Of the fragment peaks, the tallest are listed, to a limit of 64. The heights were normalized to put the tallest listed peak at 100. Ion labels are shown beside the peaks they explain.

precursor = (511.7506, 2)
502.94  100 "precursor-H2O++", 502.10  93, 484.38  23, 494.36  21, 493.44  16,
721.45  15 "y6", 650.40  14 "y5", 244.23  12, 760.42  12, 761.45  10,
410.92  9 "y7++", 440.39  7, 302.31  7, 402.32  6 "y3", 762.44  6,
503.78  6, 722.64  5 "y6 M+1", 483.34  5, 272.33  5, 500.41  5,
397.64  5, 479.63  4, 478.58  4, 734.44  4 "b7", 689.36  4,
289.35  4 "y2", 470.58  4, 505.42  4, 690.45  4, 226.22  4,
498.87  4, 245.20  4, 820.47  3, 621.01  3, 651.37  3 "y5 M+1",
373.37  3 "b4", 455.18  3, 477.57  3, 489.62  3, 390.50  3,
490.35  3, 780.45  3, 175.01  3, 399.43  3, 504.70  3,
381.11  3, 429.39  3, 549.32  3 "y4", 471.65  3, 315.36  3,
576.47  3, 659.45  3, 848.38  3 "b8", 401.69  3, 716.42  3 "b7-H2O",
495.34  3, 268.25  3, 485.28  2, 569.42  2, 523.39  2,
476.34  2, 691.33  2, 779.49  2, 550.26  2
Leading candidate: SDVATM(ox)LNR (confidence 99%)
Theoretical neutral mass: 1021.4862 Da
Precursor mass error: +0.4 ppm
Explained intensity: 34%
Bond coverage: 7 of 8
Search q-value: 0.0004
Precursor neutral mass: 1021.487 Da
Order taken from the database: S1-D2

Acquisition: Species in the dataset: Bathymodiolus thermophilus and Bathymodiolus azoricus. The sample: material: gill tissue. Protein cleavage by trypsin. Low-resolution MS/MS; allow 0.5 m/z on fragment masses.